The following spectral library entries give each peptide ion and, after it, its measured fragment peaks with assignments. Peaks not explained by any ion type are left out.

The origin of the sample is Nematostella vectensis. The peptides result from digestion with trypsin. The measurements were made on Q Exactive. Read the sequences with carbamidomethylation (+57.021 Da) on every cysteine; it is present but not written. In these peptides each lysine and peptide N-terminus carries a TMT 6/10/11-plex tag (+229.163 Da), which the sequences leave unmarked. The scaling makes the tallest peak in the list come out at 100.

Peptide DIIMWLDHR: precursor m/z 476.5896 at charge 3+
- 104.0519;34 <Imm-M>
- 110.0701;11 <Imm-H>
- 112.0858;2 <Imm-R-NH3>
- 159.0896;77 <Imm-W>
- 175.1167;30 <y1>
- 214.1038;1 <y3^2+>
- 230.1670;6 <whole tag>
- 253.0896;2 <DH internal>
- 270.6444;2 <y4^2+>
- 290.1279;3 <MW-CO internal>
- 294.1638;7 <y2-H2O>
- 312.1737;100 <y2>
- 318.1225;1 <MW internal>
- 345.1925;33 <b1>
- 363.6831;1 <y5^2+>
- 410.1733;2 <y3-NH3>
- 427.1997;10 <y3>
- 430.2808;21 <a2>
- 458.2754;67 <b2>
- 540.2821;15 <y4>
- 543.3643;8 <a3>
- 571.3580;58 <b3>
- 674.3983;4 <a4>
- 702.3962;25 <b4>
- 709.3323;11 <y5-NH3>
- 726.3594;15 <y5>
- 857.3983;5 <y6>
- 888.4688;1 <b5>
Assignment confidence: 0.99

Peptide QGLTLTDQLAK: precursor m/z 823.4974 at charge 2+
- 101.0707;3 <Imm-Q>
- 230.1693;100 <whole tag>
- 330.2325;9 <a1>
- 358.2275;19 <b1>
- 376.2744;44 <y1>
- 415.2488;16 <b2>
- 447.3115;16 <y2>
- 500.3368;8 <a3>
- 528.3326;13 <b3>
- 560.3928;7 <y3>
- 629.3799;12 <b4>
- 671.4277;4 <y4-NH3>
- 688.4519;14 <y4>
- 742.4647;5 <b5>
- 803.4808;4 <y5>
- 843.5111;4 <b6>
- 904.5286;6 <y6>
- 958.5370;12 <b7>
- 1017.6105;4 <y7>
- 1086.5986;4 <b8>
- 1118.6597;3 <y8>
- 1271.7279;6 <y10-NH3>
- 1288.7546;5 <y10>
Assignment confidence: 0.99

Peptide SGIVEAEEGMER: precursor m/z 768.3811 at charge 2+
- 102.0549;19 <Imm-E>
- 104.0528;16 <Imm-M>
- 112.0868;14 <Imm-R-NH3>
- 158.0919;10 <y1-NH3>
- 175.1183;100 <y1>
- 189.0685;5 <GM internal>
- 201.0861;6 <EA internal>
- 230.1693;81 <whole tag>
- 287.1336;12 <y2-NH3>
- 289.2060;12 <a1>
- 304.1602;6 <y2>
- 317.2007;26 <b1>
- 330.1276;4 <EAE internal>
- 374.2220;29 <b2>
- 418.1738;6 <y3-NH3>
- 459.3114;31 <a3>
- 475.1950;8 <y4-NH3>
- 487.3060;46 <b3>
- 492.2216;58 <y4>
- 558.3787;5 <a4>
- 586.3740;37 <b4>
- 604.2370;5 <y5-NH3>
- 621.2640;30 <y5>
- 687.4231;6 <a5>
- 715.4154;46 <b5>
- 750.3056;6 <y6>
- 786.4518;30 <b6>
- 821.3419;35 <y7>
- 887.5009;8 <a7>
- 915.4939;39 <b7>
- 950.3849;18 <y8>
- 1044.5365;25 <b8>
- 1049.4515;31 <y9>
- 1101.5579;30 <b9>
- 1162.5367;7 <y10>
- 1204.6008;4 <a10>
- 1219.5586;27 <y11>
- 1232.5989;10 <b10>
- 1361.6379;12 <b11>
Assignment confidence: 0.99

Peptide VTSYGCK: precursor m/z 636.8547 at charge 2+
- 136.0752;1 <Imm-Y>
- 230.1693;100 <whole tag>
- 301.2423;22 <a1>
- 329.2372;27 <b1>
- 376.2744;13 <y1>
- 402.2898;2 <a2>
- 430.2847;11 <b2>
- 489.3221;2 <a3>
- 499.3058;3 <b3-H2O>
- 517.3165;9 <b3>
- 536.3046;6 <y2>
- 593.3254;18 <y3>
- 652.3834;4 <a4>
- 662.3624;2 <b4-H2O>
- 680.3784;6 <b4>
- 737.3998;4 <b5>
- 756.3884;10 <y4>
- 843.4194;13 <y5>
- 869.4333;2 <a6>
- 897.4291;4 <b6>
- 926.4539;1 <y6-H2O>
- 944.4671;31 <y6>
Assignment confidence: 0.99

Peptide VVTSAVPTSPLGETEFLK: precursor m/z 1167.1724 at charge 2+
- 120.0799;6 <Imm-F>
- 183.1488;4 <PL-CO internal>
- 211.1431;4 <PL internal>
- 230.1693;89 <whole tag>
- 301.2424;26 <a1>
- 329.2372;63 <b1>
- 355.1956;3 <SAVP internal>
- 359.1924;3 <VTSA internal>
- 369.2115;3 <AVPT internal>
- 376.2744;48 <y1>
- 397.2063;5 <PLGE internal>
- 400.3105;5 <a2>
- 428.3055;36 <b2>
- 489.3581;18 <y2>
- 501.3600;3 <a3>
- 529.3527;22 <b3>
- 588.3925;4 <a4>
- 598.3737;12 <b4-H2O>
- 616.3842;40 <b4>
- 636.4262;16 <y3>
- 659.4265;16 <a5>
- 669.4107;21 <b5-H2O>
- 687.4208;100 <b5>
- 758.4940;11 <a6>
- 765.4715;6 <y4>
- 786.4888;85 <b6>
- 866.5154;12 <y5>
- 995.5578;3 <y6>
- 1052.5791;13 <y7>
- 1071.6206;5 <b9>
- 1262.7159;20 <y9>
- 1349.7426;5 <y10>
- 1450.7999;3 <y11>
- 1529.8342;4 <y12-H2O>
- 1547.8458;42 <y12>
- 1646.9202;4 <y13>
Assignment confidence: 0.99